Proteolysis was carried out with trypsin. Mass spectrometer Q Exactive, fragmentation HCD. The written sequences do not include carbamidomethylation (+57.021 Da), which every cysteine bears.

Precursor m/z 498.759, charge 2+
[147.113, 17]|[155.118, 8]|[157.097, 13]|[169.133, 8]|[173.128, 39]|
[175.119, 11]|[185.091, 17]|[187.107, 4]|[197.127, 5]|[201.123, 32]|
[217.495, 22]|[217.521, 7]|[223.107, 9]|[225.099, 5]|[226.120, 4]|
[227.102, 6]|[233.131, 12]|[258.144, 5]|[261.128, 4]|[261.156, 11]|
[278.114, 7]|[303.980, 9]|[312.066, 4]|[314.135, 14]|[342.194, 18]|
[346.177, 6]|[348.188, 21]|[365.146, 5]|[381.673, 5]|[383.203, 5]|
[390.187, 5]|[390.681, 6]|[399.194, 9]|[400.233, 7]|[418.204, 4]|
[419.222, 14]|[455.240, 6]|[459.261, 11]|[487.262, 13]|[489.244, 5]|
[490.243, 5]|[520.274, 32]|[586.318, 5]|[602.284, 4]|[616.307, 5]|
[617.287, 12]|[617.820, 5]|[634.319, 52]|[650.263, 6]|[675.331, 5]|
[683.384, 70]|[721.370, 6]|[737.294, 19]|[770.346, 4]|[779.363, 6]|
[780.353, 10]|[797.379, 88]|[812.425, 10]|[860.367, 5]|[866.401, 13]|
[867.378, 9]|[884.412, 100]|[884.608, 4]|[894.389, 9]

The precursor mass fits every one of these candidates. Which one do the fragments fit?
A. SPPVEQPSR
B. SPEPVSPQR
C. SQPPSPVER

Candidate B: SPEPVSPQR. Matched fragment ions of the b and y series: 6 for A, 9 for B and 2 for C.

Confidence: near certain, 99%
Ion assignments: 175.119: y1, 400.233: y3, 487.262: y4, 683.384: y6, 342.194: y6^2+, 812.425: y7, 455.240: y8^2+, 185.091: b2, 314.135: b3, 383.203: y3-NH3, 157.097: a2, 490.243: prec-NH3^2+
Likely interfering peptide: LSYNTASNK, charge 2, m/z 499.25; its peaks: 147.113: y1, 201.123: b2, 261.156: y2, 348.188: y3, 419.222: y4, 520.274: y5, 634.319: y6, 797.379: y7, 884.412: y8